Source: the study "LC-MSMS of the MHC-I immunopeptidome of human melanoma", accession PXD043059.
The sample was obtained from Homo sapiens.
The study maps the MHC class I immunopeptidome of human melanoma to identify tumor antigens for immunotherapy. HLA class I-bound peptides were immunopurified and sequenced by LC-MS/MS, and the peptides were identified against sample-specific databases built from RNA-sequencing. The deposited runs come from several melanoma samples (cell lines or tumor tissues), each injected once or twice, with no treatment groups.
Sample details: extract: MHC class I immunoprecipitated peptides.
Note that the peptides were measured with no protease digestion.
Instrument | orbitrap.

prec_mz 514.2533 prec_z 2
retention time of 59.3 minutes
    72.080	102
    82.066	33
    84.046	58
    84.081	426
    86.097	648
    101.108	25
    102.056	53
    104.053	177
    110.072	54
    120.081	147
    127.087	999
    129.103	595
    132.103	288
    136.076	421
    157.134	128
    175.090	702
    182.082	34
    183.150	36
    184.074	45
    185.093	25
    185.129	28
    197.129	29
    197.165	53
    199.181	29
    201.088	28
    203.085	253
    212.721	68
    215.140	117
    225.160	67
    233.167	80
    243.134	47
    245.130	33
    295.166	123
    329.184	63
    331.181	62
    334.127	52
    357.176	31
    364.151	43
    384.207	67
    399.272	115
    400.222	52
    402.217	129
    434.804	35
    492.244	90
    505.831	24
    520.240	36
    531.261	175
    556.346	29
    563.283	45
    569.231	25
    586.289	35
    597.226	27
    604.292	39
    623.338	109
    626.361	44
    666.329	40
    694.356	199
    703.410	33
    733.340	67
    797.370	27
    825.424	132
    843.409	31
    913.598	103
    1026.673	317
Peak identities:
imm(E-H2O)	84.046
imm(K-NH3)	84.081
imm(L/I)	86.097
imm(K)	101.108
imm(E)	102.056
imm(M)	104.053
y1	132.103
imm(Y)	136.076
a2	175.090
b2	203.085
y2	295.166
KAE internal	329.184
MAK internal	331.181
b3	334.127
AEY internal	364.151
AKAE internal	400.222
MAKA internal	402.217
KAEY internal	492.244
b6-H2O	586.289
b6	604.292
y5	623.338
b7	733.340
y7	825.424
Proposed peptide: AMMAKAEYL - secure
PTMs: none
Calculated monoisotopic mass: 1026.4878 Da
Error: +4.1 ppm
Matched intensity: 49%
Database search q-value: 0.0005
Species: Homo sapiens
Measured neutral mass: 1026.492 Da
Stretches of unproven order: A1-M2, K5-A6